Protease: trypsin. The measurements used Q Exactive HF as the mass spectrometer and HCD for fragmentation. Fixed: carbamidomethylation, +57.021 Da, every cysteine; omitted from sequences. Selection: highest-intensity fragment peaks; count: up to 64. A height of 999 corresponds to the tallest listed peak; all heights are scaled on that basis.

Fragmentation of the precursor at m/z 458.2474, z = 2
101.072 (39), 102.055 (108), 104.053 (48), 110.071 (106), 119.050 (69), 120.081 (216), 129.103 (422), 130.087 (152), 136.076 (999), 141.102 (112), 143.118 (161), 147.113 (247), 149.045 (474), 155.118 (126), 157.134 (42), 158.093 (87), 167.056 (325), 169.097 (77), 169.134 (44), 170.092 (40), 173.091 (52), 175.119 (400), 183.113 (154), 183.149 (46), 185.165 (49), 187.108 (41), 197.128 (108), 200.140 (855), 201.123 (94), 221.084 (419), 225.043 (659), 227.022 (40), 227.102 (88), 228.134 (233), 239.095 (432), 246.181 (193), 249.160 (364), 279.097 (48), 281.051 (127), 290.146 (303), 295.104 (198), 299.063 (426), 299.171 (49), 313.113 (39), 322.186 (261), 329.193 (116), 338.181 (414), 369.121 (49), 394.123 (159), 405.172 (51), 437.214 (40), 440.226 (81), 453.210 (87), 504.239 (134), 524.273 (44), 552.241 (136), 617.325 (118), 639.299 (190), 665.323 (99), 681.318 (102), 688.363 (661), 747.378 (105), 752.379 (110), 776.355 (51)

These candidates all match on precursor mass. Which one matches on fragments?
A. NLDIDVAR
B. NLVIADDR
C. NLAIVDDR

Option C: NLAIVDDR. How many b and y ions match? 3 for A, 5 for B and 8 for C.

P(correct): 0.99
Ions assigned:
175.119: y1
290.146: y2
405.172: y3
504.239: y4
617.325: y5
688.363: y6
228.134: b2
299.171: b3
158.093: y1-NH3
200.140: a2